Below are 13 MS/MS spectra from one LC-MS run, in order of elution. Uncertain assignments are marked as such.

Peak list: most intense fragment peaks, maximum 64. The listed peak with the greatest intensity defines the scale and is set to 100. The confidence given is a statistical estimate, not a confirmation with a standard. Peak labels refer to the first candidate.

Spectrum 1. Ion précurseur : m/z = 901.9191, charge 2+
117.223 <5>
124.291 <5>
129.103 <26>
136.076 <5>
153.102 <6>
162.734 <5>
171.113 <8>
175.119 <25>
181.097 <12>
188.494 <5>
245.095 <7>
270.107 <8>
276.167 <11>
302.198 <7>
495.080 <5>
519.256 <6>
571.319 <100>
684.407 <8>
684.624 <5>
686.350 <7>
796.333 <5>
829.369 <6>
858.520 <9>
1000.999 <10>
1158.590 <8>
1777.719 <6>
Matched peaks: no assignments
Candidate sequences: unidentified

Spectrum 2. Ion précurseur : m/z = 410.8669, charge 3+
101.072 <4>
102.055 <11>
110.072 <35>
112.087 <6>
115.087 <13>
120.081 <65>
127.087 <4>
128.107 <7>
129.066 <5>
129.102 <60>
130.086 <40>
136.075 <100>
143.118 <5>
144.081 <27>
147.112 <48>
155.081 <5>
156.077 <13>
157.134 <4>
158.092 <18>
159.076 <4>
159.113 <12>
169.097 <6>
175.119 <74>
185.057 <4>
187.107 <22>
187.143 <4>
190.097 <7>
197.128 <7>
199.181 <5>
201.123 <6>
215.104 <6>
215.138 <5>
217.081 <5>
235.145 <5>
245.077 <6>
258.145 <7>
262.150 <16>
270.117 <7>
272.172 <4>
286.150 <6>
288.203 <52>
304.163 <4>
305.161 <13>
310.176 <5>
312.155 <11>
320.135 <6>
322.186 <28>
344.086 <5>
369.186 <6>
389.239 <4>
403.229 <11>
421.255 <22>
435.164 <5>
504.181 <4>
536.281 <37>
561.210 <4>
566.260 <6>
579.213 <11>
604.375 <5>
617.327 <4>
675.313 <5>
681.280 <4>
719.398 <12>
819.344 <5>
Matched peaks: 101.072: a1+ | 110.072: imm(H) | 112.087: imm(R-NH3) | 120.081: imm(F) | 158.092: y1-NH3+ | 175.119: y1+ | 305.161: y2-NH3+ | 320.135: b3-NH3+ | 322.186: y2+ | 421.255: y3+ | 435.164: b4-NH3+ | 536.281: y4+ | 579.213: b6-NH3+
Candidate sequences: {"QAHDSGVDVFR": "high, 98%"}

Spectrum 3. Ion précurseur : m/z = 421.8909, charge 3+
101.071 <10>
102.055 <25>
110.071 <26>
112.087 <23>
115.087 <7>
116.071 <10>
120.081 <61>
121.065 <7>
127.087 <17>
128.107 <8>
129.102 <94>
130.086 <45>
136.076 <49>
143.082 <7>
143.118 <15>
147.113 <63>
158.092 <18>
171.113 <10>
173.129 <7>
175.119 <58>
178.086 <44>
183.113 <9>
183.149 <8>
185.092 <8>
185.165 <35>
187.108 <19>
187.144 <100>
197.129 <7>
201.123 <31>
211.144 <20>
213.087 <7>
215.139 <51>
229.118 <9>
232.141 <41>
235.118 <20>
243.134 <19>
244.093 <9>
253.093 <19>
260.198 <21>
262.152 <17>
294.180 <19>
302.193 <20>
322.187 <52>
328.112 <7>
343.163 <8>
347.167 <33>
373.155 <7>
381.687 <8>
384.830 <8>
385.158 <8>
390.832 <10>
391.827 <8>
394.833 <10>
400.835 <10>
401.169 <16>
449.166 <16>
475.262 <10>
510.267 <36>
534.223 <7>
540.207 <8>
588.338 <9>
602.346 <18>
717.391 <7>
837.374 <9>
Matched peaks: 102.055: imm(E) | 110.071: imm(H) | 129.102: y1-H2O+ | 130.086: y1-NH3+ | 147.113: y1+ | 187.144: a2+ | 197.129: b2-H2O+ | 215.139: b2+ | 328.112: int. PDD | 510.267: y4+ | 837.374: y7+
Candidate sequences: {"TLIVPDDPHEK": "medium, 70%"}

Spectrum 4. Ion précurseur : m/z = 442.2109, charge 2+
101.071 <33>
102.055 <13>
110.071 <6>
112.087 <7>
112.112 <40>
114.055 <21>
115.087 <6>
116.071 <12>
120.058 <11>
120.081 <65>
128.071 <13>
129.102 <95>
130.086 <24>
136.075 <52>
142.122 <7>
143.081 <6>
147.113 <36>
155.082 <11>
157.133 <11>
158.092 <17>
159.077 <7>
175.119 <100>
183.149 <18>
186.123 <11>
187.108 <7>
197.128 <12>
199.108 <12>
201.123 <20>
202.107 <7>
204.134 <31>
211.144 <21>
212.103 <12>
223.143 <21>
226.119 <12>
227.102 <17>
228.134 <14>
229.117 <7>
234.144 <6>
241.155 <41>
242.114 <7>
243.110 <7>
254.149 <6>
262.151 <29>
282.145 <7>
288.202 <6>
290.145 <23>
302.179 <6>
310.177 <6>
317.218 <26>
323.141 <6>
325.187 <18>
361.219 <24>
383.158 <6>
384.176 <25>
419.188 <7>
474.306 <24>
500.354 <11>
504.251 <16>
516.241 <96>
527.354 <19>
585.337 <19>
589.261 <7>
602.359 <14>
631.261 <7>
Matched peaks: 129.102: y1-H2O+ | 130.086: y1-NH3+ | 136.075: imm(Y) | 147.113: y1+ | 186.123: y2-H2O+ | 187.108: y2-NH3+ | 204.134: y2+ | 226.119: b2-H2O+ | 227.102: b2-NH3+
Candidate sequences: {"KDDAYSGK": "very low, 35%"}

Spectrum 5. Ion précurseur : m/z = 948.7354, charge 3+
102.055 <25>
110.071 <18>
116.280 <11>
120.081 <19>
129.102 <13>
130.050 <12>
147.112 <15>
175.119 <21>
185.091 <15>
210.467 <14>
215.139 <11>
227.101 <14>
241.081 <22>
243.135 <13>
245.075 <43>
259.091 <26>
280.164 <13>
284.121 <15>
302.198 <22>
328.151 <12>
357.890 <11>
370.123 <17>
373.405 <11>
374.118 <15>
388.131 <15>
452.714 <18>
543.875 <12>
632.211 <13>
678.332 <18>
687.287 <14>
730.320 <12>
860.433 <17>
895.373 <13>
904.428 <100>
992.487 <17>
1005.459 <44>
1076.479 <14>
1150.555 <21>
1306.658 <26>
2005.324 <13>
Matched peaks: 102.055: imm(E) | 129.102: y1-H2O+ | 147.112: y1+ | 185.091: b2-H2O+ | 328.151: int. TPE | 370.123: int. EEE-H2O | 374.118: int. EDE | 388.131: int. EEE | 452.714: y8++ | 678.332: y6+ | 687.287: int. PETTEE | 895.373: b8+ | 904.428: y8+ | 1005.459: y9+
Candidate sequences: {"TTSTM[+15.9949]EVEIEDEEEEATPETTEEAK": "low, 60%"}

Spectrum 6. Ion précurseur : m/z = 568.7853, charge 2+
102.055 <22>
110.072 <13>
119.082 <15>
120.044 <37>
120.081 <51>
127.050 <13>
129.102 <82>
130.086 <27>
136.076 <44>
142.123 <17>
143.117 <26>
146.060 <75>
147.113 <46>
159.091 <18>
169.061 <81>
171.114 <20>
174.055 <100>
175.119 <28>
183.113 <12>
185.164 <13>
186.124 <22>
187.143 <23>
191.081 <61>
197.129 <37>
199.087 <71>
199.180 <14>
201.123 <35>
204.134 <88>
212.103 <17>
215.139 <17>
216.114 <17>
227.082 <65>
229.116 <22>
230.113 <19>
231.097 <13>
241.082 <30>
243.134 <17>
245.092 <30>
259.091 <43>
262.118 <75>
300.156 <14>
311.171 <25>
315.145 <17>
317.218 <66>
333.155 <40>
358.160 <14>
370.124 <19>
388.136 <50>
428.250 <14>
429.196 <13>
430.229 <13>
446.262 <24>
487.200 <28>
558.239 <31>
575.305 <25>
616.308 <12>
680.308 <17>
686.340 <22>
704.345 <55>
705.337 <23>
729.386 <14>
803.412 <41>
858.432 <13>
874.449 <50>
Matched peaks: 102.055: imm(E) | 129.102: y1-H2O+ | 130.086: y1-NH3+ | 147.113: y1+ | 159.091: imm(W) | 187.143: a2+ | 197.129: b2-H2O+ | 215.139: b2+ | 430.229: y4-CH4SO+ | 616.308: y5-CH4SO+ | 680.308: y5+ | 858.432: y7-CH4SO+
Candidate sequences: {"LTELWM[+15.9949]AEK": "low, 50%"}

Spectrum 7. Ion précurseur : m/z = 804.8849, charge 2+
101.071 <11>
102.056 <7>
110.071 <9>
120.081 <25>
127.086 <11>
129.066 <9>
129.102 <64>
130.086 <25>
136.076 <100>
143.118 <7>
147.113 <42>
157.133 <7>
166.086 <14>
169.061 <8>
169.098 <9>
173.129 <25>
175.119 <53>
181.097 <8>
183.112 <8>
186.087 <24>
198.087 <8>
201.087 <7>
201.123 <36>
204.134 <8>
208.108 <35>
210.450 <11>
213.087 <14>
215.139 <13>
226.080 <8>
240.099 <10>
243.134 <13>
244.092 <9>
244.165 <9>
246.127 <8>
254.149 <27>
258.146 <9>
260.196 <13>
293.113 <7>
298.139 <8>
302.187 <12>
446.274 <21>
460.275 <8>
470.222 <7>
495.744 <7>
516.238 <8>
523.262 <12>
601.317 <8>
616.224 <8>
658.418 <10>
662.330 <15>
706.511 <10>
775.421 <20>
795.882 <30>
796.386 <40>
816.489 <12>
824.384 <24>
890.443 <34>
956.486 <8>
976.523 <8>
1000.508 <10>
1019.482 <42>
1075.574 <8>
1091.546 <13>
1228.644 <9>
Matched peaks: 101.071: a1+ | 102.056: imm(E) | 136.076: imm(Y) | 175.119: y1+ | 208.108: b2-H2O+ | 258.146: int. VGT | 446.274: y4+ | 616.224: b5-NH3+ | 658.418: y6+ | 795.882: parent-H2O++ | 796.386: parent-H2O++ M+1 | 816.489: y8+ | 976.523: y9+ | 1091.546: y10+
Candidate sequences: {"QPYEDC[+57.0215]GTLVGTLR": "fairly high, 90%"}

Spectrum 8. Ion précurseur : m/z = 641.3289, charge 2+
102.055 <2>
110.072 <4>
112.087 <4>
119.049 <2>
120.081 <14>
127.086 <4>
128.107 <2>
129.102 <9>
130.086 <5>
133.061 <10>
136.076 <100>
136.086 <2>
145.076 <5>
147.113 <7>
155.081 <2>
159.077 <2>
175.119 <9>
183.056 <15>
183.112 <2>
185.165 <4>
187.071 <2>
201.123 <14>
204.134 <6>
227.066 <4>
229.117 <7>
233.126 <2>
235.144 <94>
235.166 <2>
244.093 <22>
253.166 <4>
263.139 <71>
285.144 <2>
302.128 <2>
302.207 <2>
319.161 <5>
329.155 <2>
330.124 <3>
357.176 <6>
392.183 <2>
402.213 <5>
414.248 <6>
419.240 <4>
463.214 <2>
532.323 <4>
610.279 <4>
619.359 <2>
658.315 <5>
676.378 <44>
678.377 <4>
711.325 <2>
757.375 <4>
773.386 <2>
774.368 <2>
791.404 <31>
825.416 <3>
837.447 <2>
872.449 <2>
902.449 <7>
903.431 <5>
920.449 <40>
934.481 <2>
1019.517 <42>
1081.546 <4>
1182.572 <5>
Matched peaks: 102.055: imm(E) | 110.072: imm(H) | 112.087: imm(R-NH3) | 120.081: imm(F) | 129.102: y1-H2O+ | 130.086: y1-NH3+ | 147.113: y1+ | 204.134: y2+ | 319.161: y5-NH3++ | 757.375: b6-H2O+ | 774.368: y6-NH3+ | 791.404: y6+ | 903.431: y7-NH3+ | 920.449: y7+
Candidate sequences: {"TFLEHFM[+15.9949]RGK": "low, 40%"}

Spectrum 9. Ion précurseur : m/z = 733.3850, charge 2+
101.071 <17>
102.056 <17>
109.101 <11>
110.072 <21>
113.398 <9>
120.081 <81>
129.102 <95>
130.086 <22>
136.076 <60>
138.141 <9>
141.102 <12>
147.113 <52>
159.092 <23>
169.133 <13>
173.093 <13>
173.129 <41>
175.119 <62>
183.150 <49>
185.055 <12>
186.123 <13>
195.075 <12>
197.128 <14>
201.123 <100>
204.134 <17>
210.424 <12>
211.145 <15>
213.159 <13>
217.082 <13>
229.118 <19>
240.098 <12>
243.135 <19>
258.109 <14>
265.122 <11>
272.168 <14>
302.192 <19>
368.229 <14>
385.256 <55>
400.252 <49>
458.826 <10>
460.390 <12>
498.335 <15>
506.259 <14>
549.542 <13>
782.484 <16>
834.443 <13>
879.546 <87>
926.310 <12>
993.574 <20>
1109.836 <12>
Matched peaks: 102.056: imm(E) | 175.119: y1+ | 201.123: a2+ | 229.118: b2+ | 368.229: y3-NH3+ | 385.256: y3+ | 498.335: y4+ | 782.484: y7+ | 879.546: y8+ | 993.574: y9+
Candidate sequences: {"DLDENPGNILPLR": "high, 98%"}

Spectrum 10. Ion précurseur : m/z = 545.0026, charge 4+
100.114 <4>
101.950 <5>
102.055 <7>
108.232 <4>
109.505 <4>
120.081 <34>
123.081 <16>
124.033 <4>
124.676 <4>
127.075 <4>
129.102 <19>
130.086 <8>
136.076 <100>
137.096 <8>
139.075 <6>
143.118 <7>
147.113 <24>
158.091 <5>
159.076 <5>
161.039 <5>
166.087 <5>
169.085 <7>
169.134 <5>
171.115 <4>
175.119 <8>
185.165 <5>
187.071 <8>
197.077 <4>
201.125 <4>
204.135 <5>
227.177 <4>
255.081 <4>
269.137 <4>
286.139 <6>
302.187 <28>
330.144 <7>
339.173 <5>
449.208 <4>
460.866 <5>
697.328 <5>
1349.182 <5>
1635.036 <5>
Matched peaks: no assignments
Candidate sequences: unknown

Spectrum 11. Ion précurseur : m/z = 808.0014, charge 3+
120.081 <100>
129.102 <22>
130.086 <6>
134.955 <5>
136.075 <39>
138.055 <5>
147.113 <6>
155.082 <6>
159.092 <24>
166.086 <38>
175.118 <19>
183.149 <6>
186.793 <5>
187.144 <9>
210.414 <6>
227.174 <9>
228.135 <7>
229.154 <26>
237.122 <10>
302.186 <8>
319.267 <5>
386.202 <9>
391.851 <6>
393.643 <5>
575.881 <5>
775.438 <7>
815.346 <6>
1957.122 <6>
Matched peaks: no assignments
Candidate sequences: unidentified

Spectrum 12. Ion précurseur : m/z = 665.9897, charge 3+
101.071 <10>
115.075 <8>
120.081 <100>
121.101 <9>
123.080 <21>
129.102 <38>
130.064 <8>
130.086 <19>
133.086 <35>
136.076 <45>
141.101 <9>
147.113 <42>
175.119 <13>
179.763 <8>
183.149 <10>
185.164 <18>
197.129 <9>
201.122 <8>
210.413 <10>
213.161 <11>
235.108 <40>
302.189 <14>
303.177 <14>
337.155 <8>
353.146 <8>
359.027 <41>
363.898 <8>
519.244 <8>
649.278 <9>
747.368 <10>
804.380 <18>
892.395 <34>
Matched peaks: no assignments
Candidate sequences: unassigned

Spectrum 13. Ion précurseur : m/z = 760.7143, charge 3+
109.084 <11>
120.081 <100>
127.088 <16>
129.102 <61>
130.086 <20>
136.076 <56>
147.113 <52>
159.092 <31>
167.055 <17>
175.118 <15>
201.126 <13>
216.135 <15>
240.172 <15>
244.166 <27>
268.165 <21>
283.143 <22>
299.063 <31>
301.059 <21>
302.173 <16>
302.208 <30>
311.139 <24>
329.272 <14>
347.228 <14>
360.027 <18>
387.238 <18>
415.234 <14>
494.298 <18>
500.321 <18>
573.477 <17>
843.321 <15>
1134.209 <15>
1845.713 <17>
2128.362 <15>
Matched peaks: no assignments
Candidate sequences: not identified

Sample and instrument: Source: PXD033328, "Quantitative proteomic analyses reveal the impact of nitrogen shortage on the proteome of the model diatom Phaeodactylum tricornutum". Material from Phaeodactylum tricornutum was analysed. Experimental condition: strain: Pt1 CCMP2561; material: cells; time: 7 days. The protease used was trypsin. Tandem mass spectra were obtained on Q Exactive HF by means of HCD fragmentation.